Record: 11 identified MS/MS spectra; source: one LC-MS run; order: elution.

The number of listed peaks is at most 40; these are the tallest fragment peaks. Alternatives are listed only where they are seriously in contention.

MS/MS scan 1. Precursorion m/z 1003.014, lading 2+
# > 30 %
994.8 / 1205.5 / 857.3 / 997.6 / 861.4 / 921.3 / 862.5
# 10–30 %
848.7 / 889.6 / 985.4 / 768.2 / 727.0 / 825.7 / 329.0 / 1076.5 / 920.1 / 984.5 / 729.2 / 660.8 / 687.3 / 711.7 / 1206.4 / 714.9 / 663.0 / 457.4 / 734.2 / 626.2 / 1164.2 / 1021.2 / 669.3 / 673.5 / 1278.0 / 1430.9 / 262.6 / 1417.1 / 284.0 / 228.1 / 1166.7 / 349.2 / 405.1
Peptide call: NLTLTEKENTPSTLNSSR (highly likely, 90%)
PTMs: none; Protein's organism: Xenopus laevis
Fragment assignments:
b(2) 228.1
b(3) 329.0
y(3) 349.2
y(8) 861.4
y(16)^2 889.6
parent-NH3^2 994.8
y(10) 1076.5
y(11) 1205.5
y(11) 13C 1206.4

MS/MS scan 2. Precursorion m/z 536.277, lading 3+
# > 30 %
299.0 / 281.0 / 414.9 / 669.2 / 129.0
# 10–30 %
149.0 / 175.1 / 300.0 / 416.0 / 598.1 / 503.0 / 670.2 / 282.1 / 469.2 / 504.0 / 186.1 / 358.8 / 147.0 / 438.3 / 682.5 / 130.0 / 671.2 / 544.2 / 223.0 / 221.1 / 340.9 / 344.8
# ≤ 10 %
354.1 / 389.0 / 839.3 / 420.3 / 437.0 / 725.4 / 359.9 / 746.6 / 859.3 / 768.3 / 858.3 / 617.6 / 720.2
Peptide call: KHIFAQNVAEYMR (almost certain, 99%)
PTMs: none
Fragment assignments:
y(1) 175.1
b(7)^3 281.0
b(5)^2 299.0
b(6)-H2O^2 354.1
b(7)^2 420.3
y(3) 469.2
y(4) 598.1
y(5) 669.2
y(5) 13C 670.2
b(6) 725.4
y(6) 768.3
b(7) 839.3

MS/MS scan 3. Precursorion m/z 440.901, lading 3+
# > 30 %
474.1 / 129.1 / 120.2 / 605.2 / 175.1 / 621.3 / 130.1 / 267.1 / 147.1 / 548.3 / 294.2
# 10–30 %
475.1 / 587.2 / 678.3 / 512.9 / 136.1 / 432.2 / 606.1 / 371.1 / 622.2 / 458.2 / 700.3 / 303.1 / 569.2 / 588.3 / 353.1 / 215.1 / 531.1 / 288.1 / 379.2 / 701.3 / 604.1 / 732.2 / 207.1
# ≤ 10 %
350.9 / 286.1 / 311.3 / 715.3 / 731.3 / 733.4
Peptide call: KELSELFGNQR (almost certain, 99%)
PTMs: none
Fragment assignments:
F immonium 120.2
y(1) 175.1
b(5)^2 294.2
y(2) 303.1
y(5)^2 311.3
b(6)^2 350.9
b(3)-H2O 353.1
b(3) 371.1
y(7)^2 432.2
b(4) 458.2
y(4) 474.1
y(4) 13C 475.1
b(5)-H2O 569.2
b(5) 587.2
b(5) 13C 588.3
y(5) 621.3
y(5) 13C 622.2
b(6) 700.3

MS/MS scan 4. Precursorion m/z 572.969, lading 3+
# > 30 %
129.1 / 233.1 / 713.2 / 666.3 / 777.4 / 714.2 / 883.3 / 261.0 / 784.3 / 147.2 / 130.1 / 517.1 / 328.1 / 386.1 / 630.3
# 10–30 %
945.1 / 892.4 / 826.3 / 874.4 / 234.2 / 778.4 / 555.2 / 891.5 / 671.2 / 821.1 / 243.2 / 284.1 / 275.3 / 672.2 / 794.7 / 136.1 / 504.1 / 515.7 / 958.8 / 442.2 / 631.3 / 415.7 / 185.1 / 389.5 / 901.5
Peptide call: KADAPDDLNFLNQKK (almost certain, 99%)
PTMs: none; Protein's organism: Xenopus laevis
Fragment assignments:
y(1)-H2O 129.1
y(1) 147.2
y(2) 275.3
b(4) 386.1
y(4) 517.1
y(5) 630.3
y(11)^2 666.3
b(7) 713.2
y(6) 777.4
y(6) 13C 778.4
y(14)^2 794.7
b(8) 826.3
y(7)-NH3 874.4
y(7) 891.5

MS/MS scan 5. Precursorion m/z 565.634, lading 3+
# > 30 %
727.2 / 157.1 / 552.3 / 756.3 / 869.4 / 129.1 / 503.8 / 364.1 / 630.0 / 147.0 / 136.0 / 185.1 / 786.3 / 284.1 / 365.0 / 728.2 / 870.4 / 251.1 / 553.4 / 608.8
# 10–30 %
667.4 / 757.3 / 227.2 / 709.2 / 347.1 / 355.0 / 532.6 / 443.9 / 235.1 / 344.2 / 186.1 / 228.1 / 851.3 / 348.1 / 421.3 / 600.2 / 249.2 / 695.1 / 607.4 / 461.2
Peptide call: ALALLHSYVPGSSDHK (highly likely, 90%)
PTMs: none
Fragment assignments:
Y immonium 136.0
y(1) 147.0
a(2) 157.1
b(2) 185.1
y(2) 284.1
y(7)^2 364.1
y(11)^2 607.4
y(7)-H2O 709.2
y(7) 727.2
y(7) 13C 728.2
y(14)^2 756.3
b(8)-H2O 851.3
b(8) 869.4
b(8) 13C 870.4

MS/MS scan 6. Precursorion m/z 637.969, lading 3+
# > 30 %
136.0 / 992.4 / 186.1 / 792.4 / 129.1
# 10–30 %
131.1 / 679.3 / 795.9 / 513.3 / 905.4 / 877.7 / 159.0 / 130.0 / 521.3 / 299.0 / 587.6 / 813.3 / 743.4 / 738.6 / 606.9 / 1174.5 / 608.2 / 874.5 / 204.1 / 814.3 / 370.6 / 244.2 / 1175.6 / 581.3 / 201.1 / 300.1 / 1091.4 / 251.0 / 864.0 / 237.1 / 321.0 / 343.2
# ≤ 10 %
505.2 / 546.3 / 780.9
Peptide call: SAYDSTIETMHYPQIR (highly likely, 90%)
PTMs: none
Fragment assignments:
a(2) 131.1
Y immonium 136.0
b(2) 159.0
y(4) 513.3
y(9)^2 587.6
y(12)^2 738.6
y(13)^2 795.9
y(6) or b(14)^2 813.3
y(14)^2 877.7
y(9) 1174.5
y(9) 13C 1175.6

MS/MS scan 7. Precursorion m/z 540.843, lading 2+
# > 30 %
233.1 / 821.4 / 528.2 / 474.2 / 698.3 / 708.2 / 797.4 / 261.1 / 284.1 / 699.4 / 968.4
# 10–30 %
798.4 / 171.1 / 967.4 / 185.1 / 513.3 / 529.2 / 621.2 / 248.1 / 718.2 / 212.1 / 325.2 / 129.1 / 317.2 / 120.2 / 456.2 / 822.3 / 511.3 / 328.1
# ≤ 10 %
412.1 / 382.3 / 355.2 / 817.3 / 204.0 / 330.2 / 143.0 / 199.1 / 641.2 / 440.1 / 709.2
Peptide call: IGIVGLPNIGK (almost certain, 99%)
PTMs: none; Protein's organism: Xenopus laevis
Fragment assignments:
y(1)-H2O 129.1
a(2) 143.0
b(2) 171.1
y(2) 204.0
b(3) 284.1
y(3) 317.2
a(4) 355.2
b(5) 440.1
y(5)-NH3 511.3
y(5) 528.2
y(5) 13C 529.2
y(6) 641.2
y(7) 698.3
y(7) 13C 699.4
y(8) 797.4
y(8) 13C 798.4
y(10) 967.4

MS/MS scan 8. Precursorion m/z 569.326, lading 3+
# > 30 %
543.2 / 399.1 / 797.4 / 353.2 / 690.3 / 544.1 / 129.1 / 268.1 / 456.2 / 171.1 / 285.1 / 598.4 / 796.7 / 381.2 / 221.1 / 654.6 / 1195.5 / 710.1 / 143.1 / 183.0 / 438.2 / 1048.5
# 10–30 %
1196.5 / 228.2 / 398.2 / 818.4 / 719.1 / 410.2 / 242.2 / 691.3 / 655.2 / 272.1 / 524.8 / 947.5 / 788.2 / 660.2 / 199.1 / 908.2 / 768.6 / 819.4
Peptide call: LGVQIFTEKFPSARL (almost certain, 98%)
PTMs: none; Protein's organism: Xenopus laevis
Fragment assignments:
a(2) 143.1
b(2) 171.1
a(3) 242.2
y(5)^2 272.1
b(4) 398.2
y(10)^3 399.1
y(7)^2 410.2
y(9)^2 524.8
y(5) 543.2
y(5) 13C 544.1
y(10)^2 598.4
y(11)^2 654.6
y(6) 690.3
y(6) 13C 691.3
b(13)^2 710.1
y(12)^2 719.1
y(13)^2 768.6
y(14)^2 797.4
y(7) 818.4
y(7) 13C 819.4
y(8) 947.5
y(9) 1048.5
y(10) 1195.5
y(10) 13C 1196.5

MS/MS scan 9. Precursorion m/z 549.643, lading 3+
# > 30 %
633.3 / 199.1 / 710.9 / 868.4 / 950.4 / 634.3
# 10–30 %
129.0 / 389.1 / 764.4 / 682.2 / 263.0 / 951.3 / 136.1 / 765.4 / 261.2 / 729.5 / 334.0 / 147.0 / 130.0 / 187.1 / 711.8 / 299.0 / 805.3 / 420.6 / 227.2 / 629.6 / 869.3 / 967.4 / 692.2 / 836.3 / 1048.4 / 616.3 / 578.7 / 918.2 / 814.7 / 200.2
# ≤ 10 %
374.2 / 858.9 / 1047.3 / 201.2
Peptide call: LIYYDHILIELNK (almost certain, 99%)
PTMs: none
Fragment assignments:
y(1)-H2O 129.0
Y immonium 136.1
y(1) 147.0
a(2) 199.1
b(2) 227.2
y(2) 261.2
y(3) 374.2
y(5) 616.3
y(10)^2 629.6
y(11)^2 710.9
y(6) 729.5
b(6) 805.3

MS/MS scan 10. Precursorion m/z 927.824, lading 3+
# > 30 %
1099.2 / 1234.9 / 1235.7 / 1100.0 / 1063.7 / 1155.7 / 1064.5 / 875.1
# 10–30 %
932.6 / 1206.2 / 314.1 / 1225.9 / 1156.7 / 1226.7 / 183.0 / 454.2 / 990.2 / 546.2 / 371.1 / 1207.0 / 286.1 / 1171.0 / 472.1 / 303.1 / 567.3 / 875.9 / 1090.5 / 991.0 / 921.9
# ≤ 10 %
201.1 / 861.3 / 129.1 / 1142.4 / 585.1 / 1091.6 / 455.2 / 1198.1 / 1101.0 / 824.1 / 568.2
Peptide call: (+42.01)-SALGTLAFDDYGRPFIIIKDQDRK (highly likely, 90%)
PTMs: acetylation on the N-terminus; Protein's organism: Xenopus laevis
Fragment assignments:
y(1)-H2O 129.1
b(2)-H2O 183.0
b(2) 201.1
a(3) or y(2)-NH3 286.1
y(2) 303.1
b(3) 314.1
b(4) 371.1
b(5)-H2O 454.2
b(5)-H2O 13C 455.2
b(5) 472.1
y(4) 546.2
b(6)-H2O 567.3
b(6)-H2O 13C 568.2
b(6) 585.1
y(22)^3 861.3
y(14)^2 875.1
parent-H2O^3 921.9
y(15)^2 932.6
y(16)^2 990.2
y(17)^2 1063.7
y(18)-NH3^2 or y(18)-H2O^2 1090.5
y(18)^2 1099.2
y(19)^2 1155.7
y(20)-NH3^2 1198.1
y(20)^2 1206.2
y(21)^2 1234.9

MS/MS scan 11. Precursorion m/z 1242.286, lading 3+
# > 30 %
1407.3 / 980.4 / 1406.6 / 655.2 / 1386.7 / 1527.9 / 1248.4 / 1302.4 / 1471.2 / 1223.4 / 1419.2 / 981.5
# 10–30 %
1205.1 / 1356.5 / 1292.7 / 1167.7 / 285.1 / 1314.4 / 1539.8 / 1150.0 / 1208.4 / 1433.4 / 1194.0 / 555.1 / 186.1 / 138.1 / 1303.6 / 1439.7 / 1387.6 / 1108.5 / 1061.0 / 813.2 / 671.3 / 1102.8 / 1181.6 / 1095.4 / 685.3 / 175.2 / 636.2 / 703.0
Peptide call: ANVSEAVIEPQLQFQESCEIAETEVPEVPASKPR (highly likely, 90%)
PTMs: none
Fragment assignments:
y(1) 175.2
b(2) 186.1
b(3) 285.1
b(6)-NH3 555.1
y(6) 655.2
b(7) 671.3
y(9) 980.4
y(9) 13C 981.5
b(20)^2 1108.5
b(22)^2 or y(11) 1208.4
b(24)-H2O^2 1314.4
y(25)^2 1406.6
y(26)^2 1471.2
y(27)^2 1527.9

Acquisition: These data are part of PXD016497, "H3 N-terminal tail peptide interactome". The sample material stems from Xenopus laevis. The study asks why the histone variant H3.3, and in particular its serine 31, is required for Xenopus gastrulation. Biotinylated H3.3 N-terminal tail peptides (wild type, S31A, phospho-mimic S31D) were used as baits in pull-downs from interphase or mitotic Xenopus egg extracts to identify proteins attracted or repelled by the S31 change. Experimental condition: material: egg extract; extract: biotinylated H3.3 N-terminal tail peptide pull-down, streptavidin beads. Proteins were proteolysed with trypsin. Setup: Orbitrap Fusion, HCD. Fragments were measured at unit resolution, so match them within 0.5 m/z.